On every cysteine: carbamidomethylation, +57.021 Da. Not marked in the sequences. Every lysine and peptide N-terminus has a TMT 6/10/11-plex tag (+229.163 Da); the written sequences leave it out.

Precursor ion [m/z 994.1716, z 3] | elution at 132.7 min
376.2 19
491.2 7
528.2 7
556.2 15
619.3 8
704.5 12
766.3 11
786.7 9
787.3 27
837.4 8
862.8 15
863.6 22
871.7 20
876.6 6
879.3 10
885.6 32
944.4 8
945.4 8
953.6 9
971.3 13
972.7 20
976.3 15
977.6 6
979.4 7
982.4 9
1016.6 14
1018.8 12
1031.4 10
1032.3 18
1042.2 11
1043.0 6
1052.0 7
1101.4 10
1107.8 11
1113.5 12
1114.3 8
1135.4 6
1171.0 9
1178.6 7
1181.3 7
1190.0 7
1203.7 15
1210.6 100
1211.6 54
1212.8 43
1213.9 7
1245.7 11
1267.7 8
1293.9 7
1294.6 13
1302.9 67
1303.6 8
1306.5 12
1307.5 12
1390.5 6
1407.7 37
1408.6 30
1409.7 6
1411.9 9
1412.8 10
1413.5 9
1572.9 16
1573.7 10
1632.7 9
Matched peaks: 376.2 (y1), 491.2 (y2), 528.2 (a2), 556.2 (b2), 619.3 (y3), 704.5 (b9^2), 766.3 (y4), 787.3 (y11^2), 837.4 (y12^2), 876.6 (b12-H2O^2), 879.3 (y5), 885.6 (b12^2), 944.4 (b5), 977.6 (b14^2), 1018.8 (y15^2), 1031.4 (b6), 1042.2 (b15-H2O^2), 1107.8 (b16^2), 1113.5 (y7), 1114.3 (y7 13C), 1178.6 (b7), 1181.3 (b17^2), 1203.7 (y18-H2O^2), 1210.6 (y8), 1211.6 (y8 13C), 1302.9 (b19^2), 1306.5 (b8), 1307.5 (b8 13C), 1407.7 (b9), 1408.6 (b9 13C), 1572.9 (y11), 1573.7 (y11 13C), 1632.7 (b11)
Candidate sequences:
* YYPYQSFQTPQHPSFLFQDK with an M+1 precursor (more likely than not, 70%)
* YYPYQSFQ[Deamidated]TPQHPSFLFQDK (less likely, 10%)
* YYPYQSFQTPQ[Deamidated]HPSFLFQDK (less likely, 5%)
Source protein: Galectin-3-binding protein (LGALS3BP, Q08380); Residues: 455-474; Taxon: Homo sapiens

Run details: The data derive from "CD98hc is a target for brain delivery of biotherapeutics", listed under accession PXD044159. Source species: Homo sapiens. Digestion: trypsin. Run on Orbitrap Fusion, fragmented with CID. The fragment scans are low resolution (about ±0.5 m/z).